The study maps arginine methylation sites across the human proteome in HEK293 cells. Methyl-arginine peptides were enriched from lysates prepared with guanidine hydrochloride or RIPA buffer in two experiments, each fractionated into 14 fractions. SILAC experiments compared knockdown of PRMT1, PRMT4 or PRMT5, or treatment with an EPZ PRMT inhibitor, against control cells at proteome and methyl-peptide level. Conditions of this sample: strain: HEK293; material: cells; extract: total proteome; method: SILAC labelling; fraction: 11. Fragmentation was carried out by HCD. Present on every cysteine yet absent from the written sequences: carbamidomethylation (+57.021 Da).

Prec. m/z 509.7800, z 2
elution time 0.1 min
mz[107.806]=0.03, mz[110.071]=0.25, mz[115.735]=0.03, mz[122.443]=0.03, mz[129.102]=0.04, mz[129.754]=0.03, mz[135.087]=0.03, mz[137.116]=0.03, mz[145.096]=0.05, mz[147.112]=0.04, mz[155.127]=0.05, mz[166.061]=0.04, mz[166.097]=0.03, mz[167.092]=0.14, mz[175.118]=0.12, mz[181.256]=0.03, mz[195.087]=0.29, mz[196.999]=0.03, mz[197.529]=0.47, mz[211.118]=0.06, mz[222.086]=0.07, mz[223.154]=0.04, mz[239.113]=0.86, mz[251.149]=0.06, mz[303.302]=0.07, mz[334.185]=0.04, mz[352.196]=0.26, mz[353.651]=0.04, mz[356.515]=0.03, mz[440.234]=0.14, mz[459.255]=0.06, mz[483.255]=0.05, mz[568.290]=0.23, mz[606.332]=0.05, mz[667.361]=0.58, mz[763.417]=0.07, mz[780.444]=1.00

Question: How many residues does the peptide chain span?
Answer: 8 residues.

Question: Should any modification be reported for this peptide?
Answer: No, there is none to report.

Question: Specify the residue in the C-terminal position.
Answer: R = arginine.

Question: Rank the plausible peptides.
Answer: THLVQHQR, secure

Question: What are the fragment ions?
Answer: 110.071 = imm(H); 175.118 = y1+; 211.118 = a2+; 223.154 = int(HL-CO); 239.113 = b2+; 251.149 = int(HL); 334.185 = y5++; 352.196 = b3+; 440.234 = y3+; 459.255 = y7++; 568.290 = y4+; 667.361 = y5+; 763.417 = y6-NH3+; 780.444 = y6+

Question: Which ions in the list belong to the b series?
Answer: b2 and b3.